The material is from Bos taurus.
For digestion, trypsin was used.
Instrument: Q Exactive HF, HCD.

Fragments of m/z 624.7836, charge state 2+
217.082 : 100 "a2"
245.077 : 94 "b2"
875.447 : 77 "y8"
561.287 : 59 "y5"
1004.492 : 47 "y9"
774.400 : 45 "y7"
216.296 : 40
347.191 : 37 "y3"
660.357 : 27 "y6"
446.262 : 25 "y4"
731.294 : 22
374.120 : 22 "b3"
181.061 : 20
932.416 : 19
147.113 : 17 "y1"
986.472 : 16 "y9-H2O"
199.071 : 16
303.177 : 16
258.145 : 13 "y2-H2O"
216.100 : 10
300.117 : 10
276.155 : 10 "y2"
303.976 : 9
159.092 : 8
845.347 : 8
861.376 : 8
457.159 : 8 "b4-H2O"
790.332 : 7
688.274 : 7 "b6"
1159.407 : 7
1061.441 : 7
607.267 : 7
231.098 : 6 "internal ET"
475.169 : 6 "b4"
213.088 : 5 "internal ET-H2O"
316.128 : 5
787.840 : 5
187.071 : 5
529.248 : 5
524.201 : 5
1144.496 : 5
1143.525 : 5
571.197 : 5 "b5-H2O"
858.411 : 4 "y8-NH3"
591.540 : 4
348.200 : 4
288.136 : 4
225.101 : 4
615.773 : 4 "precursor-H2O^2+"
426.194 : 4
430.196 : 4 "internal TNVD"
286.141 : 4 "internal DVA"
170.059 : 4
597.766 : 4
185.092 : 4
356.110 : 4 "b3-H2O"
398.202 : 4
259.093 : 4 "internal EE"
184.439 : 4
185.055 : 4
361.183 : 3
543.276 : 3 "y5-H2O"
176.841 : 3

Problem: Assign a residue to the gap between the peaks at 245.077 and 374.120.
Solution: For a gap of 129.043, the match is glutamate (E), with residue mass 129.043.

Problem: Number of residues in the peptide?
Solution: A total of 11 residues.

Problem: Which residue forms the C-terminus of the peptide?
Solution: Lysine [K].

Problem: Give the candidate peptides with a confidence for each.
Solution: DEETNVDVAEK
Estimated confidence: 0.99
Other contenders: nothing close

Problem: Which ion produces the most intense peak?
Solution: Ion a2 is the peak at m/z 217.082: the first 2 residues (DE), charge 1+, minus CO.

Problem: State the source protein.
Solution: Monocarboxylate transporter 1 (SLC16A1, Q3MHW6), residues 464 to 474.

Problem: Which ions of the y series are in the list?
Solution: y1, y2, y3, y4, y5, y6, y7, y8 and y9.

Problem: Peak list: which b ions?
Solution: b2, b3, b4 and b6.